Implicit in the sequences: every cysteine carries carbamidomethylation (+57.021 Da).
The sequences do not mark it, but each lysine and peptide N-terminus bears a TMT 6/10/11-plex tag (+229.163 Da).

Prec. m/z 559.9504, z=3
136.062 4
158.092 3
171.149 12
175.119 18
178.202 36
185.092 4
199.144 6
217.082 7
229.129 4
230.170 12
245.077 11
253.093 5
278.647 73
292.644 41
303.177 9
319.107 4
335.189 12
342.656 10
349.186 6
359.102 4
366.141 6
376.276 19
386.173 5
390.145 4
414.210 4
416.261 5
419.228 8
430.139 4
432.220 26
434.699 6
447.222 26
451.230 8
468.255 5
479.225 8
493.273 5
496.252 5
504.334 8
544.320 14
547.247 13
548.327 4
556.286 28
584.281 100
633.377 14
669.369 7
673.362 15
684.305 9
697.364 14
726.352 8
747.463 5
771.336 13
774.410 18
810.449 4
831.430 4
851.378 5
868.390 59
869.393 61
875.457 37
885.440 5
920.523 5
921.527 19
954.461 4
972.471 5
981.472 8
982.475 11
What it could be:
#1 GCHILPSHDEGAR	very high
Modifications: only the fixed ones; Molecular formula: C67[13C]4H113N22[15N]O22S; Calculated mass: 1676.8256 Da; Error: +2.3 ppm; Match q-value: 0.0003; Protein match: Polymeric immunoglobulin receptor (Pigr, O70570); Protein's organism: Mus musculus; Order not shown by the fragments: G1-C2, G11-A12
Annotation: 584.281 is b3 | 869.393 is y8 iso1 | 868.390 is y8 | 292.644 is b3++ | 556.286 is a3 | 432.220 is y4 | 447.222 is b2 | 175.119 is y1 | 697.364 is b4 | 547.247 is y5 | 771.336 is y7 | 230.170 is intact tag | 245.077 is internal-DE | 342.656 is y6++ | 684.305 is y6 | 303.177 is y3 | 981.472 is y9 | 419.228 is a2 | 669.369 is a4 | 217.082 is internal-DE-CO | 349.186 is b4++ | 434.699 is y8++ | 253.093 is internal-HD | 386.173 is y7++ | 810.449 is b5 | 414.210 is y4-H2O | 185.092 is internal-PS | 229.129 is y2-NH3 | 158.092 is y1-NH3

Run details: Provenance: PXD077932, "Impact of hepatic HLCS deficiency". The sample comes from Mus musculus. Cleavage enzyme: trypsin. The fragmentation method was HCD, and the measurements were made on Orbitrap Fusion Lumos.